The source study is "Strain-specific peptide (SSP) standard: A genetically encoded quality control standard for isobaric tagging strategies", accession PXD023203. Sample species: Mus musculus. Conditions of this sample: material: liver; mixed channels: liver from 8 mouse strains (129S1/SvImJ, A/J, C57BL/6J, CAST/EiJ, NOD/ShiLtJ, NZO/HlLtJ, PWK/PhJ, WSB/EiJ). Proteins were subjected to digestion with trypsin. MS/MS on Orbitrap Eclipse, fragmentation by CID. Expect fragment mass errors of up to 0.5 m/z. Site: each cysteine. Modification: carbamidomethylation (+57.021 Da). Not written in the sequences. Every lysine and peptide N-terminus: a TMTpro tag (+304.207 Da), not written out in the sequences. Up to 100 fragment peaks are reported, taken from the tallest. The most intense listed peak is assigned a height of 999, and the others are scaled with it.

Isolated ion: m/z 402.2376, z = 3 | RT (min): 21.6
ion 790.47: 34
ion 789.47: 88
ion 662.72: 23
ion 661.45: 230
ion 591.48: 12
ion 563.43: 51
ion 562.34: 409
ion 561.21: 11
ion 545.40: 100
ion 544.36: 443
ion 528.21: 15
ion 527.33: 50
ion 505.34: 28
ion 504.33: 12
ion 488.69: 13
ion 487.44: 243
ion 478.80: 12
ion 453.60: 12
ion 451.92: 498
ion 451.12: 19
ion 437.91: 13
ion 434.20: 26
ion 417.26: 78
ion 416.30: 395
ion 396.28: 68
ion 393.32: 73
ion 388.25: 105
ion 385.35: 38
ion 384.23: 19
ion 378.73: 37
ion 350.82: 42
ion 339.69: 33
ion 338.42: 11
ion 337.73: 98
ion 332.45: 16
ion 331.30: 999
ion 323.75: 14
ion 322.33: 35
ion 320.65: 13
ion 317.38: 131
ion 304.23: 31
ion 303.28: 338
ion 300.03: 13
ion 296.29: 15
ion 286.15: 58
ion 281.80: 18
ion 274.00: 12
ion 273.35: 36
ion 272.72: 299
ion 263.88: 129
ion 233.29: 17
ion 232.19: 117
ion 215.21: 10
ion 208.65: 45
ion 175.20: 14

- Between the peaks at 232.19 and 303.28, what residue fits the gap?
  Measured gap 71.09 versus residue mass 71.04: a match to alanine (A).

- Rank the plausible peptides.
    EAGVQIAGR (secure)

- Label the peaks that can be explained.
  208.65: y4 2+
232.19: y2
272.72: y5 2+
286.15: y3-NH3
303.28: y3
331.30: b4 2+
350.82: y7 2+
396.28: precursor-H2O 3+
416.30: y4
417.26: y4 iso1
434.20: b1
451.92: b6 2+
487.44: b7 2+
505.34: b2
527.33: y5-NH3
528.21: y5-NH3 iso1
544.36: y5
545.40: y5 iso1
562.34: b3
563.43: b3 iso1
661.45: b4
789.47: b5
790.47: b5 iso1

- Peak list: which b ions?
  b1, b2, b3, b4, b5, b6 and b7.

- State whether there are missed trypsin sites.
  No missed sites.

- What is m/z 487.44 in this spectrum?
  The ion at m/z 487.44 is b7 2+, corresponding to the first 7 residues (EAGVQIA), charge 2+.